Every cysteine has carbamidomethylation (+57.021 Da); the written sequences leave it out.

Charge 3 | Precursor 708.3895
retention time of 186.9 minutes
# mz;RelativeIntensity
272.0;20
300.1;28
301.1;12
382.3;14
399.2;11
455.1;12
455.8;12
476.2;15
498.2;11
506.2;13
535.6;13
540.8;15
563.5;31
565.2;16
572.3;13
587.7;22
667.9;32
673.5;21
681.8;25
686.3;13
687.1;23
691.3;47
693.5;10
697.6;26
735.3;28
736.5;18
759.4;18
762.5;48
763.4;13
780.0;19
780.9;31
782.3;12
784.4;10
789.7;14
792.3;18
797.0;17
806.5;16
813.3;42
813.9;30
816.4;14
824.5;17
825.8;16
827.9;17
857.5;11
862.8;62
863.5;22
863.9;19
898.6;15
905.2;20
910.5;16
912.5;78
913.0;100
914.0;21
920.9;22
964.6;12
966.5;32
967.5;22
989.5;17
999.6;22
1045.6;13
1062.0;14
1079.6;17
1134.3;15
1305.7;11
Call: WLVVGDKFVLGFAQSTVEK
Confidence in the match: confident
Alternatives: nothing close
Formula: C101H155N23O27; Monoisotopic mass: 2122.1463 Da; Explained intensity: 40%; Bonds covered: 10 of 18; Protein: Glycerol dehydrogenase (gldA, P0A9S5); Position in protein: 32-50; Protein's organism: Escherichia coli; Precursor neutral mass: 2122.147 Da; Residues whose order the peaks leave open: W1-L2, G5-V9, G11-F12, T16-E18
Peak labels:
476.2: y4
563.5: y5
691.3: y6
762.5: y7
966.5: y9
1079.6: y10
540.8: y10 2+
813.3: y15 2+
862.8: y16 2+
912.5: y17 2+
300.1: b2
399.2: b3
498.2: b4
681.8: b12 2+
780.9: b14 2+
824.5: b15 2+
989.5: b18 2+
763.4: y7 iso1
967.5: y9 iso1

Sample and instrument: Sample: Escherichia coli. Experimental condition: material: cells. Protease used: trypsin. Instrument for these spectra: LTQ Orbitrap Elite. Low-resolution MS/MS; allow 0.5 m/z on fragment masses.